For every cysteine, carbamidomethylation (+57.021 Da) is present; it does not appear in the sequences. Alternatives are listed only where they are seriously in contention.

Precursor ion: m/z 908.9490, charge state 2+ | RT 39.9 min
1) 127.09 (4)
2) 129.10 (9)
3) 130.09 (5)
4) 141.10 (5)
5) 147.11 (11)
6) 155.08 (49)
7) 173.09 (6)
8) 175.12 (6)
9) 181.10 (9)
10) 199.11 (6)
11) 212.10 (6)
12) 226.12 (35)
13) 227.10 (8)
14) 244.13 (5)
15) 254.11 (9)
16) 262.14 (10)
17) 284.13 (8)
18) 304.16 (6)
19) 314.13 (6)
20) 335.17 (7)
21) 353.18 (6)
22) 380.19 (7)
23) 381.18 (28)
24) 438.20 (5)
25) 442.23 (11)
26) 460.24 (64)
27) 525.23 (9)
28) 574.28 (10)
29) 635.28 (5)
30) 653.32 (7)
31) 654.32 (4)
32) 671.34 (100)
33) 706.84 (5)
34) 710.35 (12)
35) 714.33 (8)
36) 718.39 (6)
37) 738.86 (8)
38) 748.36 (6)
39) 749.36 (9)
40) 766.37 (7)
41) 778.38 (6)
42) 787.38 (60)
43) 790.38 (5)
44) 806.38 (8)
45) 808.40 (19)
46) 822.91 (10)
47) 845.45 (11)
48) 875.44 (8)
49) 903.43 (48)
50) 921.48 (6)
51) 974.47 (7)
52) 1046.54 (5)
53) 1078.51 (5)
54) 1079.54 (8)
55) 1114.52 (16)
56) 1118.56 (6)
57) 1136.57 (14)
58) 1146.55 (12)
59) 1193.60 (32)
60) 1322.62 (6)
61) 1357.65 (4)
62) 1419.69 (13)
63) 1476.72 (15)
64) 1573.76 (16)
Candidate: ATAPGPEGGGTLHPNPTDK (prob. 99%)
Theoretical neutral mass: 1815.8751 Da | Cleavages seen: 14 of 18 | Observed mass: 1815.883 Da | Order taken from the database: A1-T2, P6-E7, G10-T11, P16-T17
Peak labels:
y6: 671.34
y4: 460.24
y16^2: 787.38
b2-18: 155.08
b3-18: 226.12
y12: 1193.60
internal PGPE: 381.18
y7: 808.40
y16: 1573.76
y15: 1476.72
y11: 1136.57
y14: 1419.69
y14^2: 710.35
b13: 1146.55
y1: 147.11
y4-18: 442.23
y2: 262.14
y17^2: 822.91
y5: 574.28
y1-18: 129.10
internal PT-18: 181.10
internal PNPTD: 525.23
y10: 1079.54
y15^2: 738.86
internal PE: 227.10
internal GPE: 284.13
y6-18: 653.32
b5-18: 380.19
b17^2: 778.38
b2: 173.09
y8: 921.48
y11-18: 1118.56
internal PN: 212.10
internal PTD: 314.13
internal PT: 199.11
y1-17: 130.09
y7-18: 790.38
internal PGPEG: 438.20
b3: 244.13
b15: 1357.65
y6-17: 654.32

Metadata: Source organism: Homo sapiens. Sample details: material: cell line; strain: OVCAR5. The proteins were cleaved with trypsin. Fragmentation: HCD.